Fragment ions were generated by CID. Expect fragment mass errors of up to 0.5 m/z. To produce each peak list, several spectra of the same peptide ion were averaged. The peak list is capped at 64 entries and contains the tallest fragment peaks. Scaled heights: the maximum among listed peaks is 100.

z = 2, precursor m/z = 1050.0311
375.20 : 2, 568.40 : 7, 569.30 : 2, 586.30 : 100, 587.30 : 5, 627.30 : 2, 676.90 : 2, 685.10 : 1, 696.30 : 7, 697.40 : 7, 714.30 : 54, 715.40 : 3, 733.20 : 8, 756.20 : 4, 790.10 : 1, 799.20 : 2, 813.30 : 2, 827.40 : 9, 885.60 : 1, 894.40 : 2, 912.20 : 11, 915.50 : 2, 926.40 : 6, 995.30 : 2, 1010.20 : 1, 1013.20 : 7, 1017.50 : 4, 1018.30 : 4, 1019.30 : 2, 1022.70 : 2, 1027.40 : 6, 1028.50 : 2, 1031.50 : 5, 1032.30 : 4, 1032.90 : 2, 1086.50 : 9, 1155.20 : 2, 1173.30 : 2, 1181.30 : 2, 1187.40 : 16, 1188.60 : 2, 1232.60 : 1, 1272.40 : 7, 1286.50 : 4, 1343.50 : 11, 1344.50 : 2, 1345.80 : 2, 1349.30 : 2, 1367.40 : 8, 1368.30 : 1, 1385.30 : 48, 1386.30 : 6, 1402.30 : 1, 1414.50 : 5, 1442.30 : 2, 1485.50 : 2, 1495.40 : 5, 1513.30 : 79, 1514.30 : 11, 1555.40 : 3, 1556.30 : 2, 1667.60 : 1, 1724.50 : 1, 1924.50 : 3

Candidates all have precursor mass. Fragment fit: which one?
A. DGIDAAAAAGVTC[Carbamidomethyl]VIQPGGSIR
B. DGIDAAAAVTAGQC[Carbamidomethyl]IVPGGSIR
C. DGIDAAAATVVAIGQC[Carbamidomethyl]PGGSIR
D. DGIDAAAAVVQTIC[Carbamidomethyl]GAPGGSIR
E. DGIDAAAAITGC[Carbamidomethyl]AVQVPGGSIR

A

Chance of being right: 99%
Assignments: 586.30 [y6]; 714.30 [y7]; 827.40 [y8]; 926.40 [y9]; 1086.50 [y10]; 1187.40 [y11]; 1286.50 [y12]; 1343.50 [y13]; 1414.50 [y14]; 756.20 [b9]; 912.20 [b11]; 1013.20 [b12]; 1173.30 [b13]; 1272.40 [b14]; 1385.30 [b15]; 1513.30 [b16]; 1667.60 [b18]; 1924.50 [b21]; 696.30 [y7-18]; 1367.40 [b15-18]; 1495.40 [b16-18]; 587.30 [y6+i]; 715.40 [y7+i]; 1188.60 [y11+i]; 1344.50 [y13+i]; 1368.30 [b15-18+i]; 1386.30 [b15+i]; 1514.30 [b16+i]